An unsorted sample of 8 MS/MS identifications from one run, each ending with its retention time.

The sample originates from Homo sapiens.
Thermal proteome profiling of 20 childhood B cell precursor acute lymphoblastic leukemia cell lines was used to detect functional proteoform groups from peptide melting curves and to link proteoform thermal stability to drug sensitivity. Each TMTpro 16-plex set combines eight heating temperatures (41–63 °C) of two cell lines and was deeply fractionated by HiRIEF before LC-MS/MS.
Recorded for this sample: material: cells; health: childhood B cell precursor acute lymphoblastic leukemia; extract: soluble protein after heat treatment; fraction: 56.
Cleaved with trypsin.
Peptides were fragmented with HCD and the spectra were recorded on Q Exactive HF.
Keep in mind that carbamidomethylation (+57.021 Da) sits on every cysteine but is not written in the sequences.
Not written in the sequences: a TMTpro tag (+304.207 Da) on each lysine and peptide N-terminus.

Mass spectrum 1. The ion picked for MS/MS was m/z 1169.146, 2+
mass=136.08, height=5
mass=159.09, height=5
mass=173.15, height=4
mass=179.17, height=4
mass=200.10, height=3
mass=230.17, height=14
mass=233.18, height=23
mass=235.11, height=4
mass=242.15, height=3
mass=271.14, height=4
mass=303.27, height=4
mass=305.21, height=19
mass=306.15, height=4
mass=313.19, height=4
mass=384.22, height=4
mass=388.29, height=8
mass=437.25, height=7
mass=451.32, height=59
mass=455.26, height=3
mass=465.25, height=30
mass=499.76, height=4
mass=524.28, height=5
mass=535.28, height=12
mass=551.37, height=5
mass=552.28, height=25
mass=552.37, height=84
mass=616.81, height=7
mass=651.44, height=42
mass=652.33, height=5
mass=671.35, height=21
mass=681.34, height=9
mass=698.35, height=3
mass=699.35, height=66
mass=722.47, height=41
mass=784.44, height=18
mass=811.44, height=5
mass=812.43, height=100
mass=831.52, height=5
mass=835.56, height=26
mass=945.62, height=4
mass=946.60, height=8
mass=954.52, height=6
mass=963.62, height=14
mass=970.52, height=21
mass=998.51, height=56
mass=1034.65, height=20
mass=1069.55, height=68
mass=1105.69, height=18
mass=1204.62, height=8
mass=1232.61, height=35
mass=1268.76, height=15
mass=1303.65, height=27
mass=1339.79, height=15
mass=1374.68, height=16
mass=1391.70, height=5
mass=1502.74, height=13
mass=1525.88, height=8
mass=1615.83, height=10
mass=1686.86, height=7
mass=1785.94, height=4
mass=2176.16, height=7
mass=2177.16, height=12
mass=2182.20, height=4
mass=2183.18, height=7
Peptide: CSFLWAYAAQLAVTK
Reliability: 90%
Annotated peaks: 136.08 (Y immonium); 159.09 (W immonium); 200.10 (internal AQ); 235.11 (internal SF); 242.15 (internal QL); 271.14 (internal AAQ); 305.21 (whole tag); 306.15 (internal AYA); 313.19 (internal AQL); 384.22 (internal AAQL); 437.25 (a1); 451.32 (y1); 465.25 (b1); 524.28 (a2); 552.28 (b2); 552.37 (y2); 651.44 (y3); 671.35 (a3); 681.34 (b3-H2O); 699.35 (b3); 722.47 (y4); 784.44 (a4); 812.43 (b4); 835.56 (y5); 946.60 (y6-NH3); 963.62 (y6); 970.52 (a5); 998.51 (b5); 1034.65 (y7); 1069.55 (b6); 1105.69 (y8); 1204.62 (a7); 1232.61 (b7); 1268.76 (y9); 1303.65 (b8); 1339.79 (y10); 1374.68 (b9); 1502.74 (b10); 1525.88 (y11); 1615.83 (b11); 1686.86 (b12); 1785.94 (b13)
Eluted at 58.3 min

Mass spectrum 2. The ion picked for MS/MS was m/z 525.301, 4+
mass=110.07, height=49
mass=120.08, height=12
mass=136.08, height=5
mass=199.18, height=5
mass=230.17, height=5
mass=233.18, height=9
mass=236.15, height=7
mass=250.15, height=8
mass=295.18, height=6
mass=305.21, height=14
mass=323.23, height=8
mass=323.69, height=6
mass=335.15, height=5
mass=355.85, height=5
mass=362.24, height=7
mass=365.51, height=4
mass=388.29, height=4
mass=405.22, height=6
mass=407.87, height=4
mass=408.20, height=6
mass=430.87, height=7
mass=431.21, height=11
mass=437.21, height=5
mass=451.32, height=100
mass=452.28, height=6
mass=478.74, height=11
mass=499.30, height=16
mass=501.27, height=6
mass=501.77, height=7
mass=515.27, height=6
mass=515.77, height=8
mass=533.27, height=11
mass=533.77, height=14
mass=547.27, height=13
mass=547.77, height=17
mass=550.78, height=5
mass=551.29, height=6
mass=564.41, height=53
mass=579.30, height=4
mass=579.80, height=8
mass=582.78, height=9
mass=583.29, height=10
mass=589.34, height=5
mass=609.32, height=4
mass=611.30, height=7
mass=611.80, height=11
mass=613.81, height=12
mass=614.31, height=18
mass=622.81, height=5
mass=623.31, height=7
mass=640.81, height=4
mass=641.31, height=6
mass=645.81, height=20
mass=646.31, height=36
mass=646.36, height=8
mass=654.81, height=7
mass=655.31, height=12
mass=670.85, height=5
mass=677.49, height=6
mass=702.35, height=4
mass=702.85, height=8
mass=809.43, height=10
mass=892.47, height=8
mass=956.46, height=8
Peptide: GHFYM[+15.9949]HAGSLLLK
Reliability: 99%
Annotated peaks: 110.07 (H immonium); 120.08 (F immonium); 136.08 (Y immonium); 250.15 (b2++); 305.21 (whole tag); 323.69 (b3++); 362.24 (b1); 405.22 (b4++); 407.87 (b8+++); 408.20 (b8+++ 13C); 451.32 (y1); 478.74 (b5++); 499.30 (b2); 547.27 (b6++); 547.77 (b6++ 13C); 564.41 (y2); 582.78 (b7++); 583.29 (b7++ 13C); 611.30 (b8++); 645.81 (b9-H2O++); 646.36 (b3); 654.81 (b9++); 655.31 (b9++ 13C); 677.49 (y3); 702.35 (b10-H2O++); 809.43 (b4); 892.47 (b5-CH4SO); 956.46 (b5)
Eluted at 34.6 min

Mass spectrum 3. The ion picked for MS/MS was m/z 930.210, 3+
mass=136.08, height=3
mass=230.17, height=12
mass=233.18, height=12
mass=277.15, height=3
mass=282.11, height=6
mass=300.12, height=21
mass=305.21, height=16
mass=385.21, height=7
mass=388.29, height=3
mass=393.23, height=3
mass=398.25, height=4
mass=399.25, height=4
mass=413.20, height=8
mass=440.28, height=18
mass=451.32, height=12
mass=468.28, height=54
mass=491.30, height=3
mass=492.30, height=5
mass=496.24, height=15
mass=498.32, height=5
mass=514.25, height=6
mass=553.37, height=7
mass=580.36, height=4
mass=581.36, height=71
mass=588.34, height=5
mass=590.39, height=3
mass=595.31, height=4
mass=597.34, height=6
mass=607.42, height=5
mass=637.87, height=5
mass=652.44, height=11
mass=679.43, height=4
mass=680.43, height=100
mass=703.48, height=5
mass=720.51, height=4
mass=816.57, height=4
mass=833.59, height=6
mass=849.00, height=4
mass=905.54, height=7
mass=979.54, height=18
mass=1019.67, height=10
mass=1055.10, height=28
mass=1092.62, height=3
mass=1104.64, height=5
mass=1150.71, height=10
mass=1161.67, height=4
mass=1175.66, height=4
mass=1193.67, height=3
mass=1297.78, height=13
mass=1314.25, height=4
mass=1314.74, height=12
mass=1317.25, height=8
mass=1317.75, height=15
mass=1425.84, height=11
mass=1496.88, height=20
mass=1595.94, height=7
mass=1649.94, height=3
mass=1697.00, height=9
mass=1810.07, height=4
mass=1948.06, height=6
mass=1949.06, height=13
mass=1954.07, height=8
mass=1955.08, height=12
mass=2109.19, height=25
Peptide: YLVPSDITVAQFMWIIRK
Reliability: 99%
Annotated peaks: 136.08 (Y immonium); 282.11 (internal PSD-H2O); 300.12 (internal PSD); 305.21 (whole tag); 413.20 (internal PSDI); 440.28 (a1); 451.32 (y1); 468.28 (b1); 514.25 (internal PSDIT); 553.37 (a2); 581.36 (b2); 590.39 (y2-NH3); 607.42 (y2); 652.44 (a3); 680.43 (b3); 703.48 (y3-NH3); 720.51 (y3); 816.57 (y4-NH3); 833.59 (y4); 849.00 (y11++); 905.54 (y12++); 979.54 (b6); 1019.67 (y5); 1055.10 (y15++); 1092.62 (b7); 1104.64 (y16++); 1150.71 (y6); 1175.66 (b8-H2O); 1193.67 (b8); 1297.78 (y7); 1425.84 (y8); 1496.88 (y9); 1595.94 (y10); 1697.00 (y11); 1810.07 (y12); 2109.19 (y15)
Eluted at 59.0 min

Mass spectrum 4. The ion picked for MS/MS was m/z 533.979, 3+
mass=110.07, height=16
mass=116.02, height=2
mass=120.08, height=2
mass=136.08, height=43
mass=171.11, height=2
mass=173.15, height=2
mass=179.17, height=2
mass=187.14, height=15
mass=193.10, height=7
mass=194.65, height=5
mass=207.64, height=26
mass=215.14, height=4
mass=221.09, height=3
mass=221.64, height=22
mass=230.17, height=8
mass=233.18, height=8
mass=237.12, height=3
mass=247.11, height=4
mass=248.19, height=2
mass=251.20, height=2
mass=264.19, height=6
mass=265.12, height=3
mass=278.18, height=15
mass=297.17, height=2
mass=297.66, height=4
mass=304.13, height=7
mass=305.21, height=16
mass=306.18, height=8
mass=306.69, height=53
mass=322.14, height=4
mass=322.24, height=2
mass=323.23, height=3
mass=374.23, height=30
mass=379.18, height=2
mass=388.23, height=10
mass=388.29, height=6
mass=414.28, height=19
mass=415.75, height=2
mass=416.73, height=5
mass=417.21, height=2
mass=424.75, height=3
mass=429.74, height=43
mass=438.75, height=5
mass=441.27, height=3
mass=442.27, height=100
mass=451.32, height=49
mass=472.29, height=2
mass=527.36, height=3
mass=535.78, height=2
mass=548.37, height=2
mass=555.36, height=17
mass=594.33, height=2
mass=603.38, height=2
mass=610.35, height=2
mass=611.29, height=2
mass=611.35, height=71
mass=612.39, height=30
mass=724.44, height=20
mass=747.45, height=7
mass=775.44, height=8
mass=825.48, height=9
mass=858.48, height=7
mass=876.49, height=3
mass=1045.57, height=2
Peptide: HLGYTLCK
Reliability: 99%
Annotated peaks: 110.07 (H immonium); 136.08 (Y immonium); 171.11 (internal LG); 187.14 (internal TL-CO); 193.10 (internal GY-CO); 215.14 (internal TL); 221.09 (internal GY); 221.64 (b1++); 237.12 (internal YT-CO); 247.11 (internal YT-H2O); 265.12 (internal YT); 278.18 (b2++); 297.66 (y2-NH3++); 304.13 (internal GYT-H2O); 305.21 (whole tag); 306.18 (y2++); 306.69 (b3++); 322.14 (internal GYT); 388.23 (b4++); 414.28 (a1); 429.74 (b5-H2O++); 438.75 (b5++); 442.27 (b1); 451.32 (y1); 527.36 (a2); 555.36 (b2); 594.33 (y2-NH3); 611.35 (y2); 612.39 (b3); 724.44 (y3); 747.45 (a4); 775.44 (b4); 825.48 (y4); 858.48 (b5-H2O); 876.49 (b5); 1045.57 (y6)
Eluted at 32.4 min

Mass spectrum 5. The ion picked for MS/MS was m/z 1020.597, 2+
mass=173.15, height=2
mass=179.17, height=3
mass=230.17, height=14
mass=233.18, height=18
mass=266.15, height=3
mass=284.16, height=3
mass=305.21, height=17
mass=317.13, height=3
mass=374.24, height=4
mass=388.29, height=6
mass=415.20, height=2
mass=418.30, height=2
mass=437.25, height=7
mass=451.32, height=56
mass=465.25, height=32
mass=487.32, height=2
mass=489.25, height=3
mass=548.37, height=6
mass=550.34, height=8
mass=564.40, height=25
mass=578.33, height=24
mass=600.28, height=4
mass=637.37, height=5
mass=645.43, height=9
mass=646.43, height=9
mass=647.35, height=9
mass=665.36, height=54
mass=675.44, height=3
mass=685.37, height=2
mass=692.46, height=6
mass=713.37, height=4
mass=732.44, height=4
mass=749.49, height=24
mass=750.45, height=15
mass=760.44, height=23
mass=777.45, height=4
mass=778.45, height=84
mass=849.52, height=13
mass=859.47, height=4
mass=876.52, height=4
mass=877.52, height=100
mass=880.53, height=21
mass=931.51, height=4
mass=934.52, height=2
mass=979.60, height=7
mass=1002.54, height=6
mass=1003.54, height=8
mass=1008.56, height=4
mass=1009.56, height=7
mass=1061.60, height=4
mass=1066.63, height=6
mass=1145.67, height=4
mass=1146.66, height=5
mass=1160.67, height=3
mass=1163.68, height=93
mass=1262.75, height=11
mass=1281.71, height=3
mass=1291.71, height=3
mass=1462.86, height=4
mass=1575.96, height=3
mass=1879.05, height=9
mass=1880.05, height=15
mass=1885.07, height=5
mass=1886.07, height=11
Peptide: CLSLVPSVMGQLK
Reliability: 99%
Annotated peaks: 266.15 (internal VPS-H2O); 284.16 (internal VPS); 305.21 (whole tag); 317.13 (internal MGQ); 415.20 (internal PSVM); 437.25 (a1); 451.32 (y1); 465.25 (b1); 550.34 (a2); 564.40 (y2); 578.33 (b2); 600.28 (internal PSVMGQ); 637.37 (a3); 647.35 (b3-H2O); 665.36 (b3); 675.44 (y3-NH3); 692.46 (y3); 749.49 (y4); 750.45 (a4); 760.44 (b4-H2O); 778.45 (b4); 849.52 (a5); 877.52 (b5); 880.53 (y5); 979.60 (y6); 1061.60 (b7); 1066.63 (y7); 1145.67 (y8-H2O); 1146.66 (y8-NH3); 1160.67 (b8); 1163.68 (y8); 1262.75 (y9); 1291.71 (b9); 1462.86 (y11); 1575.96 (y12)
Eluted at 54.6 min

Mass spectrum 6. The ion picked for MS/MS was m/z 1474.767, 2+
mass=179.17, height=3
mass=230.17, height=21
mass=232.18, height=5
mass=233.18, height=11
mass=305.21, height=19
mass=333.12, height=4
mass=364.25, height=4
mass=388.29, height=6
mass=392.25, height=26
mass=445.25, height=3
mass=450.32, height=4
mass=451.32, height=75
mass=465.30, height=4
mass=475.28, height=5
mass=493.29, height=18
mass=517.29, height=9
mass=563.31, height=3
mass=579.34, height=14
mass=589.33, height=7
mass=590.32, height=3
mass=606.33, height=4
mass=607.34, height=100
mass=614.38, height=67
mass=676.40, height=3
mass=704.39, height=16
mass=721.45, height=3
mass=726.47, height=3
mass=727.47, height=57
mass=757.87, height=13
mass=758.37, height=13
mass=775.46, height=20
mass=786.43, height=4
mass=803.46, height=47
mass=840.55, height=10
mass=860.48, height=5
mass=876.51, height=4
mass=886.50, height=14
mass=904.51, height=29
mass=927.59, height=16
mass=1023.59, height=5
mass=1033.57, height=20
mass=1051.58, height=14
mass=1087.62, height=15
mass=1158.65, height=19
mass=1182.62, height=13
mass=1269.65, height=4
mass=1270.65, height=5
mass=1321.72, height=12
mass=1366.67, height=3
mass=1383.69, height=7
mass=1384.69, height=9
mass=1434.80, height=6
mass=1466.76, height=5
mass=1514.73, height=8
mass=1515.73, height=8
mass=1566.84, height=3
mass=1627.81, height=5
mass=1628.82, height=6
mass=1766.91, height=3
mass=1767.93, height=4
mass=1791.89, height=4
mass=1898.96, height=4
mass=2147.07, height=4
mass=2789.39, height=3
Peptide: STNPVTFMSNMLYACSILYK
Reliability: 99%
Annotated peaks: 305.21 (whole tag); 333.12 (internal MSN); 364.25 (a1); 392.25 (b1); 445.25 (internal PVTF); 451.32 (y1); 465.30 (a2); 475.28 (b2-H2O); 493.29 (b2); 579.34 (a3); 589.33 (b3-H2O); 607.34 (b3); 614.38 (y2); 676.40 (a4); 704.39 (b4); 727.47 (y3); 775.46 (a5); 786.43 (b5-NH3); 803.46 (b5); 840.55 (y4); 876.51 (a6); 886.50 (b6-H2O); 904.51 (b6); 927.59 (y5); 1023.59 (a7); 1033.57 (b7-H2O); 1051.58 (b7); 1087.62 (y6); 1158.65 (y7); 1182.62 (b8); 1269.65 (b9); 1270.65 (b9 13C); 1321.72 (y8); 1366.67 (b10-NH3); 1383.69 (b10); 1384.69 (b10 13C); 1434.80 (y9); 1514.73 (b11); 1515.73 (b11 13C); 1627.81 (b12); 1628.82 (b12 13C); 1766.91 (y12); 1767.93 (y12 13C)
Eluted at 60.2 min

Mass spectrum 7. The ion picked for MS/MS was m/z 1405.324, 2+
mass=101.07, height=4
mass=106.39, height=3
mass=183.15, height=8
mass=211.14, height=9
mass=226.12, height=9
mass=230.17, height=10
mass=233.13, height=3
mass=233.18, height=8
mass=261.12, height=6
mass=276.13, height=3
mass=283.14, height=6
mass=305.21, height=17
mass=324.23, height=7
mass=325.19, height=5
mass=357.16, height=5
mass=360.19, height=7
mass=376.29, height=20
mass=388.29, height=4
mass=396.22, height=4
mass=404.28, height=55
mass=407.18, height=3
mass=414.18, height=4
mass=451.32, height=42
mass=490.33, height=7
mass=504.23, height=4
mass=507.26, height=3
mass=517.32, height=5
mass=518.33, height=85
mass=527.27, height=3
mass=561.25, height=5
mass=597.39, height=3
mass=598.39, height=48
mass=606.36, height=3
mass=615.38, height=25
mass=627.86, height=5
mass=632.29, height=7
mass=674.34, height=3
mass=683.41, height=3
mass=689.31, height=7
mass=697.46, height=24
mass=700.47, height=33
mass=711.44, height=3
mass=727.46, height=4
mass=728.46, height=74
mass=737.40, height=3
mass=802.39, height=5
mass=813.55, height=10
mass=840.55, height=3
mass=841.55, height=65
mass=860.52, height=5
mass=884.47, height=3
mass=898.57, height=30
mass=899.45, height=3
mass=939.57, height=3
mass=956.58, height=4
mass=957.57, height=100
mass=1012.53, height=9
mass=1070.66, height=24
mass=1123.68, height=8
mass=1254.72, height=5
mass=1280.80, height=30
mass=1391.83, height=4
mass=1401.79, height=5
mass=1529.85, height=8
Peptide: VNPILGPQMFQPILPYVFK
Reliability: 99%
Annotated peaks: 101.07 (Q immonium); 183.15 (internal PI-CO); 211.14 (internal PI); 226.12 (internal PQ); 233.13 (internal PY-CO); 261.12 (internal PY); 276.13 (internal FQ); 283.14 (internal GPQ); 305.21 (whole tag); 324.23 (internal PIL); 325.19 (internal NPI); 357.16 (internal PQM); 360.19 (internal PYV); 376.29 (a1); 396.22 (internal LGPQ); 404.28 (b1); 407.18 (internal QMF); 414.18 (internal GPQM); 451.32 (y1); 490.33 (a2); 504.23 (internal PQMF); 507.26 (internal PYVF); 518.33 (b2); 598.39 (y2); 606.36 (internal PILGPQ); 615.38 (b3); 632.29 (internal PQMFQ); 683.41 (internal PILPYV); 697.46 (y3); 700.47 (a4); 711.44 (b4-NH3); 728.46 (b4); 813.55 (a5); 841.55 (b5); 860.52 (y4); 898.57 (b6); 957.57 (y5); 1070.66 (y6); 1123.68 (b8); 1254.72 (b9); 1280.80 (y8); 1391.83 (y9-NH3); 1401.79 (b10); 1529.85 (b11)
Eluted at 60.9 min

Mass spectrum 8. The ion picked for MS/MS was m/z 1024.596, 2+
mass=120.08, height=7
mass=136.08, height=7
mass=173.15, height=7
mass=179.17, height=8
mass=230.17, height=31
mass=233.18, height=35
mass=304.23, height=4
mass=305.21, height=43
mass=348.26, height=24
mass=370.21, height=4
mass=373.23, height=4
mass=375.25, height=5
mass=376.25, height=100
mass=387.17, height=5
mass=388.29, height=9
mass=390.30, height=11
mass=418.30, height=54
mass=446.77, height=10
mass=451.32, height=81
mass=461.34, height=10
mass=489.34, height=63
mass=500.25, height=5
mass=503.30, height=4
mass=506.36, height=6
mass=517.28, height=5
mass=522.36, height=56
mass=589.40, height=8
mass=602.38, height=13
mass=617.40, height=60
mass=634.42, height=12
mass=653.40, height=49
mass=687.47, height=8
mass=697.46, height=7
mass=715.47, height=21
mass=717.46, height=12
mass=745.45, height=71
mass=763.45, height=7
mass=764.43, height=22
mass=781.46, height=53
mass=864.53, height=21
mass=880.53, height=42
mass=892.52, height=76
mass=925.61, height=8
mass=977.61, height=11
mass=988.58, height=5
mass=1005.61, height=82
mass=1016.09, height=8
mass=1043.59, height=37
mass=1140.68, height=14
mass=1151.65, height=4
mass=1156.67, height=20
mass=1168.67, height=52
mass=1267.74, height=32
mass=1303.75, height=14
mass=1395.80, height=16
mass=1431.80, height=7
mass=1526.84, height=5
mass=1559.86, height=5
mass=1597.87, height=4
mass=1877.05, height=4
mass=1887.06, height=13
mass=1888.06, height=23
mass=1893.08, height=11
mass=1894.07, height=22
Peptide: ALQQFLYVQMAK
Reliability: 99%
Annotated peaks: 120.08 (F immonium); 136.08 (Y immonium); 305.21 (whole tag); 348.26 (a1); 370.21 (internal LQQ); 376.25 (b1); 451.32 (y1); 461.34 (a2); 489.34 (b2); 517.28 (internal LQQF); 522.36 (y2); 589.40 (a3); 617.40 (b3); 653.40 (y3); 717.46 (a4); 745.45 (b4); 763.45 (y4-H2O); 764.43 (y4-NH3); 781.46 (y4); 864.53 (a5); 880.53 (y5); 892.52 (b5); 977.61 (a6); 988.58 (b6-NH3); 1005.61 (b6); 1016.09 (parent-NH3++); 1043.59 (y6); 1140.68 (a7); 1151.65 (b7-NH3); 1156.67 (y7); 1168.67 (b7); 1267.74 (b8); 1303.75 (y8); 1395.80 (b9); 1431.80 (y9); 1526.84 (b10); 1559.86 (y10); 1597.87 (b11)
Eluted at 54.6 min